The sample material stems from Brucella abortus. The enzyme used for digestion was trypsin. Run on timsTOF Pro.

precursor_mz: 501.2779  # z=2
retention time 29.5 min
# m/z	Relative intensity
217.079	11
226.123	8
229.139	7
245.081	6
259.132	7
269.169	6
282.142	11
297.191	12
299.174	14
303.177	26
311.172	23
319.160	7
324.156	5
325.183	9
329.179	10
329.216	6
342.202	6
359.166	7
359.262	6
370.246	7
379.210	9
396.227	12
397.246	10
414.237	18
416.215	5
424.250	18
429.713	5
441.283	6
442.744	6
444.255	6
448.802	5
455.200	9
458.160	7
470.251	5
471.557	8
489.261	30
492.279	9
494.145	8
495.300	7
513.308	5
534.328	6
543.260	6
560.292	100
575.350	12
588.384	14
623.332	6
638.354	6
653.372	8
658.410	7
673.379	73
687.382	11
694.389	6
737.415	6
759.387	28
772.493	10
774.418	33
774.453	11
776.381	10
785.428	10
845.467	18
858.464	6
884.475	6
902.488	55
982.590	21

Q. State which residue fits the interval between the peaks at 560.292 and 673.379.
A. Here the gap is 113.087, a match for leucine or isoleucine (L/I) with its residue mass of 113.084.

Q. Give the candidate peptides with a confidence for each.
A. VGATLAWAGR
Confidence: 0.99
Other contenders: none

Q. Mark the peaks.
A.
m/z 303.177: y3
m/z 311.172: b4-H2O
m/z 329.179: b4
m/z 379.210: y7-NH3^2
m/z 414.237: y8-H2O^2
m/z 424.250: b5-H2O
m/z 442.744: y9-H2O^2
m/z 489.261: y4
m/z 492.279: p-H2O^2
m/z 495.300: b6-H2O
m/z 513.308: b6
m/z 543.260: y5-NH3
m/z 560.292: y5
m/z 673.379: y6
m/z 774.418: y7
m/z 845.467: y8
m/z 884.475: y9-H2O
m/z 902.488: y9

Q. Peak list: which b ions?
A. b4 and b6.